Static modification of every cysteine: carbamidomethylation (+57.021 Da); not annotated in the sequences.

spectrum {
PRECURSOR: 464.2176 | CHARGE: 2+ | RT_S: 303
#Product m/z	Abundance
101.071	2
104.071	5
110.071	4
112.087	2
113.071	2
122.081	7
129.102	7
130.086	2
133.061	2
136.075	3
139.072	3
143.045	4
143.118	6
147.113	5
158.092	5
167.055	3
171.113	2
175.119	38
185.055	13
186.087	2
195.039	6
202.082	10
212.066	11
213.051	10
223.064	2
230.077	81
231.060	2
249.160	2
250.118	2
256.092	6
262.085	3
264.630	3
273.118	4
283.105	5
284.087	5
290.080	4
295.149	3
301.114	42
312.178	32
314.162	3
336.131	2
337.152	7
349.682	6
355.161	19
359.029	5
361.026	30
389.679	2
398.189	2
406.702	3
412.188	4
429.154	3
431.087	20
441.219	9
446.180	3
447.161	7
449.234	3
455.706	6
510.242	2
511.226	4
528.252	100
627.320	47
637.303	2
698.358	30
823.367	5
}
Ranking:
  DNAVSEHR - 99%
Modified residues: none; Formula: C36H58N14O15; Calculated mass: 926.4206 Da; Mass error: +0.0 ppm; Explained intensity: 70%; Backbone bonds with an ion: 7 of 7
Peak assignments:
175.119	y1
312.178	y2
441.219	y3
528.252	y4
264.630	y4²⁺
627.320	y5
314.162	y5²⁺
698.358	y6
349.682	y6²⁺
406.702	y7²⁺
230.077	b2
301.114	b3
158.092	y1-NH3
295.149	y2-NH3
510.242	y4-H2O
511.226	y4-NH3
398.189	y7-NH3²⁺
212.066	b2-H2O
213.051	b2-NH3
283.105	b3-H2O
284.087	b3-NH3
202.082	a2
273.118	a3
455.706	p-NH3²⁺
143.118	int AV-CO
171.113	int AV
186.087	int NA
110.071	H immonium
112.087	R-NH3 immonium

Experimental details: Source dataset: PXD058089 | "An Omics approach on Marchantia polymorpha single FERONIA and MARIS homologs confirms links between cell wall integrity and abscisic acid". Species of origin: Marchantia polymorpha. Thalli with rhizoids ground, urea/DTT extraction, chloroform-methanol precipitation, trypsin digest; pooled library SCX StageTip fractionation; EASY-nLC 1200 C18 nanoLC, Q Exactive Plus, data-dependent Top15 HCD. Conditions of this sample: run type: fraction series; material: thallus with rhizoids; pooled conditions: Tak-1, Tak-2, Mpfer-1, Mpmri-1; extract: strong cation exchange fractionation; fraction: SCX fraction 6. The proteins underwent trypsin digestion. Mass spectrometer Q Exactive Plus, fragmentation HCD.